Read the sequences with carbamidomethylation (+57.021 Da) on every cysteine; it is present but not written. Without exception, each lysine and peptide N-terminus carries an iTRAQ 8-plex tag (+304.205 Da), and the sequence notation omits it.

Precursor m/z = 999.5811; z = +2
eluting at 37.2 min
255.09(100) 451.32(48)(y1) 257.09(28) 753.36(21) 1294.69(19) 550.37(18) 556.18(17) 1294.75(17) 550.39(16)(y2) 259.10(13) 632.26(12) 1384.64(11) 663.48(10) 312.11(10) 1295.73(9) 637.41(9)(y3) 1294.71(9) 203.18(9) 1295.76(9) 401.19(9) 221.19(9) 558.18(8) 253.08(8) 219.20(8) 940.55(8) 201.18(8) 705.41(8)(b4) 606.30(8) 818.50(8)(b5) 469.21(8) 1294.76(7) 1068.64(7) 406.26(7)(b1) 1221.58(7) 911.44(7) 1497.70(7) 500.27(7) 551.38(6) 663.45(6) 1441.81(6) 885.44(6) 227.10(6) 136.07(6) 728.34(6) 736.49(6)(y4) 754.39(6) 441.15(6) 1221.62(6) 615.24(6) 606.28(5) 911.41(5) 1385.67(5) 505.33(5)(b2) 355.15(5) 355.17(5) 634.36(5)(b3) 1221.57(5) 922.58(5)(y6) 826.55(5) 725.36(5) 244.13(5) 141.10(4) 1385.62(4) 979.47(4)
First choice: TVEAIEESVVSVK, very high
Mods: only the fixed ones | Molecular formula: C74[13C]14H152N20[15N]2O29 | Calculated mass: 1997.1506 Da | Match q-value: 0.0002

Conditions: The sample comes from Arachis hypogaea. Peptides were generated by digestion with trypsin. MS used: TripleTOF 5600.